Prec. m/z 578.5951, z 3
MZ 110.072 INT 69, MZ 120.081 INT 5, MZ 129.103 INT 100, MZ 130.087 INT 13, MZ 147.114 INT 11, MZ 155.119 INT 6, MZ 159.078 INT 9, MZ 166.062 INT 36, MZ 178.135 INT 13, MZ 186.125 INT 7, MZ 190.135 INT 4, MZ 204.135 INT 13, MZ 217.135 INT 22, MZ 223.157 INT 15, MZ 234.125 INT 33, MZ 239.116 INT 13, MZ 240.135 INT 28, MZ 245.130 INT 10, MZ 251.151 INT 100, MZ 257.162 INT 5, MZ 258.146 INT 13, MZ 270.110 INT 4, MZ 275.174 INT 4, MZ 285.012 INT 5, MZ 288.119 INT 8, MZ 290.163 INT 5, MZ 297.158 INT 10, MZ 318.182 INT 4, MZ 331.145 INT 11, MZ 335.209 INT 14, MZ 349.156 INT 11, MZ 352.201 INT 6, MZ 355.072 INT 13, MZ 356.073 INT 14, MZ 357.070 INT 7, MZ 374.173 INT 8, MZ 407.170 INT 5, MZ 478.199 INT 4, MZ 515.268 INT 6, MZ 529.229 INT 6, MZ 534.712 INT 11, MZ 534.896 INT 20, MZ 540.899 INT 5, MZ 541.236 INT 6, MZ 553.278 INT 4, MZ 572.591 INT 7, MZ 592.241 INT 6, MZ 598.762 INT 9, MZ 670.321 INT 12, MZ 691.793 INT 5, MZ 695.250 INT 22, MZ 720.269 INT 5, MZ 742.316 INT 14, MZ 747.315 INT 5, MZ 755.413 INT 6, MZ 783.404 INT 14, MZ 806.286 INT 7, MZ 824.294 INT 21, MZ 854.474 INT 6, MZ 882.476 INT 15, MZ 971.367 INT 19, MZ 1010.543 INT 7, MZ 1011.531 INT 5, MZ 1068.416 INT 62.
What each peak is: 110.072 imm(H); 120.081 imm(F); 129.103 y1-H2O; 130.087 y1-NH3; 147.114 y1; 159.078 int(TG); 186.125 y2-H2O; 204.135 y2; 217.135 int(PF-CO); 223.157 a2; 240.135 int(EK-H2O); 245.130 int(PF); 251.151 b2; 258.146 int(EK); 288.119 y5-H2O^2+; 352.201 b3; 534.712 y9^2+; 540.899 y14^3+; 541.236 y14^3+ iso1; 572.591 precursor-H2O^3+; 598.762 y10^2+; 691.793 y12^2+; 742.316 y13^2+; 806.286 y7-H2O; 824.294 y7; 971.367 y8; 1068.416 y9
Top candidate: IHTGEKPFAC[Carbamidomethyl]NDC[Carbamidomethyl]GK
Posterior probability: 0.90
Calculated monoisotopic mass: 1732.7661 Da
Mass error: -1.5 ppm
Intensity explained: 62%
Bond coverage: 9 of 14
Protein match: Zinc finger protein 35 (ZNF35, P13682)
Residues: 355-369
Neutral mass: 1732.763 Da

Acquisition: Species: Homo sapiens. Digestion protease: trypsin. The technique used to fragment the peptides was HCD.